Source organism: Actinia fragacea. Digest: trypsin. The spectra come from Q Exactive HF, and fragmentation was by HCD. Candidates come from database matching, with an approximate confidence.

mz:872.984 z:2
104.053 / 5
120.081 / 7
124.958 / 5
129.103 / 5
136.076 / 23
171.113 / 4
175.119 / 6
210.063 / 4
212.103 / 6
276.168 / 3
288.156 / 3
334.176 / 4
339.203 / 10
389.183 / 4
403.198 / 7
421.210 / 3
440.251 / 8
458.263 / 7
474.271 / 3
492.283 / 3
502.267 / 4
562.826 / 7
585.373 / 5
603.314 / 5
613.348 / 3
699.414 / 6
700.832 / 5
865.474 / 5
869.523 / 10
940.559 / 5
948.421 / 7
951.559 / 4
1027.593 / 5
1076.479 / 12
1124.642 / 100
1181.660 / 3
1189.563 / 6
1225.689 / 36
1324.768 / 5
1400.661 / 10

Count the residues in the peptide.
Residue count: 17.

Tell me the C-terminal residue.
The residue is arginine (R).

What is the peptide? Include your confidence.
- LGYSVTPSAGINPLVTR, probability 0.99

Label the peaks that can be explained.
136.076  immonium Y
171.113  b2
175.119  y1
212.103  int(NP)
276.168  y2
288.156  int(SVT)
334.176  b3
403.198  b4-H2O
421.210  b4
502.267  b5-H2O
562.826  y11 2+
585.373  y5
603.314  b6-H2O
613.348  y12 2+
699.414  y6
869.523  y8
940.559  y9
1027.593  y10
1124.642  y11
1225.689  y12
1324.768  y13
Further peaks fit a co-eluting peptide: MTNPNIQNDFSYFR, charge 2, m/z 873.90; its peaks: y7 948.421, y8 1076.479, y9 1189.563, y11 1400.661